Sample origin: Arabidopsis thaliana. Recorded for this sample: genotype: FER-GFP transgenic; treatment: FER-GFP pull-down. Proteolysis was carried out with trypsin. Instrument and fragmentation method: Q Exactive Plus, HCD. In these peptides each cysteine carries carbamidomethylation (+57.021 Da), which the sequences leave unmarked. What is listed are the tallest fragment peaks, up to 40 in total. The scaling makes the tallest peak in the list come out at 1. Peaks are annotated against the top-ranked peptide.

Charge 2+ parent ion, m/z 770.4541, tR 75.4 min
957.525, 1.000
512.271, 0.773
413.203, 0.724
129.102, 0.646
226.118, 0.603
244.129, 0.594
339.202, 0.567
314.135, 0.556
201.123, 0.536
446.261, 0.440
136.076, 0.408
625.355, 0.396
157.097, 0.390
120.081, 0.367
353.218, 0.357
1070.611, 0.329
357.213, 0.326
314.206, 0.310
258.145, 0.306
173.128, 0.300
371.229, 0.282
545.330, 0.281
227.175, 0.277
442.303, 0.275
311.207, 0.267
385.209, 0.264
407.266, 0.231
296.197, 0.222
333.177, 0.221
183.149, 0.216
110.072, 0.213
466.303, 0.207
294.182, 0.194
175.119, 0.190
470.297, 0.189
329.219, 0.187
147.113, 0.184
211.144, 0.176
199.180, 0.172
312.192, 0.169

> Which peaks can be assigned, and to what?
957.53 [y9], 512.27 [internal PTDVV], 413.20 [internal PTDV], 129.10 [a2], 226.12 [b3-18], 244.13 [b3], 339.20 [b4-18], 314.14 [internal PTD], 201.12 [internal SL], 446.26 [y4], 625.36 [internal PTDVVI], 157.10 [b2], 1070.61 [y10], 357.21 [b4], 314.21 [internal SLL], 173.13 [internal SL-28], 545.33 [y5], 227.18 [internal LL], 442.30 [a5], 296.20 [internal SLL-18], 333.18 [y3], 183.15 [internal LP-28], 294.18 [internal LPT-18], 470.30 [b5], 329.22 [a4], 147.11 [y1], 211.14 [internal LP], 199.18 [internal LL-28], 312.19 [internal LPT]

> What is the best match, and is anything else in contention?
GVSLLLPTDVVIADK (high, 99%)